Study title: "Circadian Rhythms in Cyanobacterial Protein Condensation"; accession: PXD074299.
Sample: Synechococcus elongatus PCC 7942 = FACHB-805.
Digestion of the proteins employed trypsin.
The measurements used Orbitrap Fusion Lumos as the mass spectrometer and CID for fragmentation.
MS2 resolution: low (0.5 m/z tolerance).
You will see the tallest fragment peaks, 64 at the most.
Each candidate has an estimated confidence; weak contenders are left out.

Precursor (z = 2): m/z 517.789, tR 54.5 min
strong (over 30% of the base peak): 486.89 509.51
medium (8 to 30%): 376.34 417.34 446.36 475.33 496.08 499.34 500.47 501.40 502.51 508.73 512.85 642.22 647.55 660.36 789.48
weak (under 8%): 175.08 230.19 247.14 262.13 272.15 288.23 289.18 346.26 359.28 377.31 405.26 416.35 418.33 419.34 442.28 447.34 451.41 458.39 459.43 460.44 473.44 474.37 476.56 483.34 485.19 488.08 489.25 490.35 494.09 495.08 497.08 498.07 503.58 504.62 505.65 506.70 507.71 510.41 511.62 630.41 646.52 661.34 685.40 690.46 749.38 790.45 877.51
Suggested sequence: [Acetyl]-M[Oxidation]PTVLFLR
Posterior probability: 50%
Other contenders: [TMT6plex]-MISPSNR picked at isotope +1, 15%
The evidence is split between these peptides.
Observed mass: 1033.563 Da
Peaks accounted for for the first candidate:
- y3-18, 417.34
- parent-18^2, 508.73
- y5, 647.55
- y2, 288.23
- y5-17, 630.41
- y1, 175.08